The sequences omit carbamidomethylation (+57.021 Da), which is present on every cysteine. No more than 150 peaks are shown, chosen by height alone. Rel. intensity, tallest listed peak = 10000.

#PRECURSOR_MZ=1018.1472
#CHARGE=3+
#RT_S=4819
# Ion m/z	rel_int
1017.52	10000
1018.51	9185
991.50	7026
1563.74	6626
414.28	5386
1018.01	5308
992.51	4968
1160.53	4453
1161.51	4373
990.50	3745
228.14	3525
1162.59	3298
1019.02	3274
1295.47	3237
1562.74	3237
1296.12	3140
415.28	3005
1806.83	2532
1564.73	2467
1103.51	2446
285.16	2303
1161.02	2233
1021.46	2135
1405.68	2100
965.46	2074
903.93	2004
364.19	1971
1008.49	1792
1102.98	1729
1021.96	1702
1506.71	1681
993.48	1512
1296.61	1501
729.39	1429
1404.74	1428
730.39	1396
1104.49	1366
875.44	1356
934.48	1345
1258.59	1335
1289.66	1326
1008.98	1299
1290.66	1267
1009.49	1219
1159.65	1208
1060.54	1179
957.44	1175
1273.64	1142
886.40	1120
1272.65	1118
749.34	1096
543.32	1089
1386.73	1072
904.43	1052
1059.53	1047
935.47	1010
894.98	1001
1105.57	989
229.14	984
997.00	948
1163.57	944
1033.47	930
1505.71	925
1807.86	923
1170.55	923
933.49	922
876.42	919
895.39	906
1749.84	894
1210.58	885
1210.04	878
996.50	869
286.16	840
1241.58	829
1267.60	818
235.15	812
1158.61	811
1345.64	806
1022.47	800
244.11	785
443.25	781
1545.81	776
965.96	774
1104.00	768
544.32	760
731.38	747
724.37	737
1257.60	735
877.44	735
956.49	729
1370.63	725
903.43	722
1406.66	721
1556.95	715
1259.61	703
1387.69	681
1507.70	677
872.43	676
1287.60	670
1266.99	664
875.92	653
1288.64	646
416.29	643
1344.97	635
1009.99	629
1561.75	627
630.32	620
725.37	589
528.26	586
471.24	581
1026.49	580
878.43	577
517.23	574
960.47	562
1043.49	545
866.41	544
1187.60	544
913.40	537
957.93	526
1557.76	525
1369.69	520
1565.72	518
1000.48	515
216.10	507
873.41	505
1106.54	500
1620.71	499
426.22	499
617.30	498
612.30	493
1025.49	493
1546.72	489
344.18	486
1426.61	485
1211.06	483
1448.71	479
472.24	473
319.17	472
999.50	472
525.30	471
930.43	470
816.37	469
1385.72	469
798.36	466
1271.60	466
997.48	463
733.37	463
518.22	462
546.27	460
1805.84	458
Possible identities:
* SIYVGNVDYGATAEELEAHFHGCGSVNR (good)
PTMs: only the fixed ones; Elemental formula: C131H194N38O45S; Share of listed intensity explained: 12%; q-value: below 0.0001; Residues whose order the peaks leave open: S1-Y3, V4-N6, G10-A11, T12-L16, G22-R28
Peak identities:
* 749.34 = y7
* 886.40 = y8
* 1033.47 = y9
* 517.23 = y9(2+)
* 1170.55 = y10
* 1241.58 = y11
* 1370.63 = y12
* 957.44 = y17(2+)
* 1021.46 = y19(2+)
* 1102.98 = y20(2+)
* 1160.53 = y21(2+)
* 1210.04 = y22(2+)
* 364.19 = b3
* 798.36 = y14-NH3(2+)
* 617.30 = b6-NH3
* 993.48 = b9-H2O
* 957.93 = y17(2+) 13C
* 1021.96 = y19(2+) 13C
* 1022.47 = y19(2+) 13C2

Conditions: Taxon: Homo sapiens. Recorded for this sample: strain: HK-2; material: cells. Peptides were produced with trypsin as the protease. Acquisition: HCD on Q Exactive.